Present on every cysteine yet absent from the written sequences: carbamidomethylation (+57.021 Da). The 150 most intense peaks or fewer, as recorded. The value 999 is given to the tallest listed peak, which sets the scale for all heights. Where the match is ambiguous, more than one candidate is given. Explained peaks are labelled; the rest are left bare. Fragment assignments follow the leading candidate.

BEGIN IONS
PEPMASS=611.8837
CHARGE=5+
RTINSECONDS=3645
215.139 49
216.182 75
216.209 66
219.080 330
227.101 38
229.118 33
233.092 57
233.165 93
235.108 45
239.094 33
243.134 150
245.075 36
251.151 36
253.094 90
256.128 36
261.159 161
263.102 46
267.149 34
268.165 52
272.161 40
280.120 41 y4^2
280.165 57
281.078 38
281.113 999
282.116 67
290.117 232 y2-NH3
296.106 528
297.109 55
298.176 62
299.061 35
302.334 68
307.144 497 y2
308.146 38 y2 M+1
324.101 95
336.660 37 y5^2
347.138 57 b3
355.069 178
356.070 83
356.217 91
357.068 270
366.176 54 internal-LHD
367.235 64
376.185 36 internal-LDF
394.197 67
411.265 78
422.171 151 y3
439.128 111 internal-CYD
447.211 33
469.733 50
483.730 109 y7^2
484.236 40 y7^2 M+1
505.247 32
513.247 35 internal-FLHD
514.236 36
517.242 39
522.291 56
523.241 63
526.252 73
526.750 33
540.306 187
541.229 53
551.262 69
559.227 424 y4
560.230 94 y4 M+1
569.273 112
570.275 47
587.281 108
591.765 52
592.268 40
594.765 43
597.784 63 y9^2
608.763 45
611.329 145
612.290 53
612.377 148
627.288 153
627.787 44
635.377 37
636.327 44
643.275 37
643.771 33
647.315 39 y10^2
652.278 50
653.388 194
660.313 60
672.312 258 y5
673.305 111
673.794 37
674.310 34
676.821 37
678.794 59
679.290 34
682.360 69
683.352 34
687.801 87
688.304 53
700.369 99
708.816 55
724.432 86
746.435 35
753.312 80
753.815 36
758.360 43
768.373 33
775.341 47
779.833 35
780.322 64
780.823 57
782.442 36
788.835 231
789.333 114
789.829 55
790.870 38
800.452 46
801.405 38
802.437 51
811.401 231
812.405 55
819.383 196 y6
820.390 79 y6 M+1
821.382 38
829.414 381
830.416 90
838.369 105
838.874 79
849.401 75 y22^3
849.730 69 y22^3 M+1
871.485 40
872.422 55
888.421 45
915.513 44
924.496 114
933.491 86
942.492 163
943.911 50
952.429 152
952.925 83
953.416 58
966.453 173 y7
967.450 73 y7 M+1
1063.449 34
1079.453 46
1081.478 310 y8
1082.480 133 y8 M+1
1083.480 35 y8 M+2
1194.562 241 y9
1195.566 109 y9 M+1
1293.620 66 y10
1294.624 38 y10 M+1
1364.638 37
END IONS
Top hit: SVCYDEAGNRLHSAMAVLDFFLHDCK 90%
Mods: only the fixed ones; Monoisotopic mass: 3054.3786 Da; Explained intensity: 27%; Bonds covered: 11 of 25; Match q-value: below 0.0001; Observed mass: 3054.382 Da
Likely interfering peptide: SMAPSLLEIFD/2 at m/z 611.81, with b2 219.080, y2 281.113, y3 394.197, y4 523.241, b6 587.281, y5 636.327, b7 700.369, b8 829.414, y8 933.491, b9 942.492

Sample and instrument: Sample organism: Giardia duodenalis assemblage B. Sample conditions: strain: WBC6; material: trophozoites; genotype: wild type (untransfected); medium: modified TYI-S-33. Enzyme: trypsin. Instrument: Q Exactive HF; fragmentation: HCD.